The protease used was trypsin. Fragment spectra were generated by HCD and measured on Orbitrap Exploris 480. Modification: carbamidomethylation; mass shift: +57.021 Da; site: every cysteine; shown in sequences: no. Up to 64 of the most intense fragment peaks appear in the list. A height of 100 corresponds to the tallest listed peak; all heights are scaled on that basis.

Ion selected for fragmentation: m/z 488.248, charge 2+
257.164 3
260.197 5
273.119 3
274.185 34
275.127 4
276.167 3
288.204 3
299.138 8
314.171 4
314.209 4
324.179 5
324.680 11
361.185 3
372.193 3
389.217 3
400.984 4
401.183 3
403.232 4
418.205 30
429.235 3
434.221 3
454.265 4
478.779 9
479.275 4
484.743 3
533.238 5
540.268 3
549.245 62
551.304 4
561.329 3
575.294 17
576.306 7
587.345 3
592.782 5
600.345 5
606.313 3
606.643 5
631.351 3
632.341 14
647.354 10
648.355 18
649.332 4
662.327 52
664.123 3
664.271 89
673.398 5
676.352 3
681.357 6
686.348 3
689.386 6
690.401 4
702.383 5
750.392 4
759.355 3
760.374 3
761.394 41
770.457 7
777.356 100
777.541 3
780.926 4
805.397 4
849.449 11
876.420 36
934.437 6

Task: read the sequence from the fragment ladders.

Precursor: m/z 488.248; charge: 2+; neutral mass: 974.481 Da.

y series (read from the C-terminus; start 19.018, water plus a proton):
y2 274.185: +255.167 = perhaps R + V (order unknown)
y3 389.217: +115.032 = D
y4 575.294: +186.077 = W
y5 662.327: +87.033 = S
y6 761.394: +99.067 = V
y7 876.420: +115.026 = D
The last y ion falls 99.07 short of MH+, which corresponds to V

Partial sequence: VDVSWD{255.167}.

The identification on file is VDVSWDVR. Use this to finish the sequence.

255.167 = VR (calculated 255.170)
Calculated mass 974.482 Da; observed 974.481 Da.

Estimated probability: 99%
Assignments: 274.185: y2; 389.217: y3; 575.294: y4; 662.327: y5; 761.394: y6; 876.420: y7; 314.171: b3; 257.164: y2-NH3; 401.183: internal WDV